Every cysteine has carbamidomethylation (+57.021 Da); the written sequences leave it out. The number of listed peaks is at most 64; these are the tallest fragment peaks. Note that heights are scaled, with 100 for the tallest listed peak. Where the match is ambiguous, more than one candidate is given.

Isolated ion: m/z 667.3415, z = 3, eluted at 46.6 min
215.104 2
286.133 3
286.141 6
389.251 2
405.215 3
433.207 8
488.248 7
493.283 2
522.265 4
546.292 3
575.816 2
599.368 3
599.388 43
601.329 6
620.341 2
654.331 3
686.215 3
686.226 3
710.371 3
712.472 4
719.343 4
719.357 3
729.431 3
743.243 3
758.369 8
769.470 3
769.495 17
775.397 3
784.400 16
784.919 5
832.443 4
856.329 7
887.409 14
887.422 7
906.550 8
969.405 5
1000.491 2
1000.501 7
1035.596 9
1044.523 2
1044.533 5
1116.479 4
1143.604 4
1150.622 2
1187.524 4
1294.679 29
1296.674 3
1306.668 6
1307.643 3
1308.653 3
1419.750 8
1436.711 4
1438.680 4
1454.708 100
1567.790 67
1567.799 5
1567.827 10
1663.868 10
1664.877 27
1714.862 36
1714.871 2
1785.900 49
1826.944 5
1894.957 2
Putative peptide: DVAFICGSDEHGIPITIR [0.99]
Elemental formula: C87H138N24O28S; Calculated mass: 1998.9833 Da; Protein's organism: Chryseobacterium nematophagum; Observed mass: 1999.003 Da; Order not fixed by the main ion series: D1-V2, G7-S8, P14-I15, T16-R18
Ions assigned: 1454.71 = y_13, 1567.79 = y_14, 1785.90 = y_16, 599.39 = y_5, 1714.86 = y_15, 1294.68 = y_12, 769.50 = y_7, 784.40 = y_14++, 1035.60 = y_9, 906.55 = y_8, 433.21 = b_4, 1000.50 = p++, 286.14 = b_3, 719.34 = y_13-NH3++, 712.47 = y_6, 405.22 = a_4, 546.29 = b_5, 775.40 = y_14-H2O++, 1150.62 = y_10, 215.10 = b_2, 389.25 = y_3, 575.82 = y_10++

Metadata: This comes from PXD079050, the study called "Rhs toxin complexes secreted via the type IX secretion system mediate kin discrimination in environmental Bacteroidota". This sample is of Chryseobacterium nematophagum origin. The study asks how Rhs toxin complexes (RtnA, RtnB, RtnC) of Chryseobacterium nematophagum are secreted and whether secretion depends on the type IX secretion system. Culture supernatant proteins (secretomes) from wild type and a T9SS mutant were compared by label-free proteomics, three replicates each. Peptides were generated by digestion with trypsin. Spectra from timsTOF HT.